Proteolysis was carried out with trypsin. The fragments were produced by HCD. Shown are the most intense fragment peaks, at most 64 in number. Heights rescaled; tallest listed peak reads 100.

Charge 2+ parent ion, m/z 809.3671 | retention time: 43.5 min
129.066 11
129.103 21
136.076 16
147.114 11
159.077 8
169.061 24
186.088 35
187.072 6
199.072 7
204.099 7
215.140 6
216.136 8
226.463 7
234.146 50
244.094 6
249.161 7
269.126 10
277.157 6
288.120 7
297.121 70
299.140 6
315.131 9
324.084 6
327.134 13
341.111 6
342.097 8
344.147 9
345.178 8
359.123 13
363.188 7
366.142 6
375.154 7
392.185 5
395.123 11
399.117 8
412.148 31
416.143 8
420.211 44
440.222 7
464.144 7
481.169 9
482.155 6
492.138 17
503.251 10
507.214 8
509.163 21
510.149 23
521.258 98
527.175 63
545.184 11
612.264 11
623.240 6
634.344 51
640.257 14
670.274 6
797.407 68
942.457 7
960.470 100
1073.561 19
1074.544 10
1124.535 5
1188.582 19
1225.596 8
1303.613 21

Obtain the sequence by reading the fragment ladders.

With a charge of 2+, the precursor at m/z 809.3671 amounts to 1616.720 Da as a neutral molecule.

y ladder, starting at 19.018 for water plus a proton, read from the C-terminus:
y1 147.114: +128.096 = K
y2 234.146: +87.032 = S
y3 363.188: +129.042 = E
y4 420.211: +57.023 = G
y5 521.258: +101.047 = T
y6 634.344: +113.086 = L/I
y7 797.407: +163.063 = Y
y8 960.470: +163.063 = Y
y9 1073.561: +113.091 = L/I
y10 1188.582: +115.021 = D
y11 1303.613: +115.031 = tentatively D
Going from the last y ion to the whole peptide (MH+): 314.11 = a gap that this step does not resolve

The b ions, taken from the N-terminus, build up from a proton (1.007):
b? 187.072: +186.065 = a gap (could be W, or A + D, or E + G, in either order)
b? 315.131: +128.059 = Q
b? 545.184: +230.053 = tentatively D + D

The steps fix {186.065}Q{115.031}DLYYLTGESK, where a mass stands for residues that they leave open. L is written for L/I.

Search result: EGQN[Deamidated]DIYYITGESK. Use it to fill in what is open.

186.065 = EG (calculated 186.064)
115.031 = N[Deamidated] (calculated 115.027)
Total: 1616.721 Da calculated, 1616.720 Da from the precursor.

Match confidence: 0.99
Peak labels: y1-H2O (129.10), immonium Y (136.08), y1 (147.11), a2 (159.08), b2-H2O (169.06), int. GQ (186.09), b2 (187.07), int. IT (215.14), y2-H2O (216.14), y2 (234.15), int. QN[Deamidated] (244.09), int. IY-CO (249.16), int. IY (277.16), int. TGE (288.12), b3-H2O (297.12), int. YY-CO (299.14), b3 (315.13), int. YY (327.13), int. N[Deamidated]DI (344.15), y3-H2O (345.18), int. QN[Deamidated]D (359.12), y3 (363.19), int. TGES (375.15), int. DIY (392.19), b4-H2O (412.15), int. GQN[Deamidated]D (416.14), y4 (420.21), int. IYY (440.22), y5-H2O (503.25), int. N[Deamidated]DIY (507.21), y5 (521.26), b5-H2O (527.18), b5 (545.18), y6 (634.34), b6-H2O (640.26), y7 (797.41), y8-H2O (942.46), y8 (960.47), y9 (1073.56), y10 (1188.58), y11 (1303.61)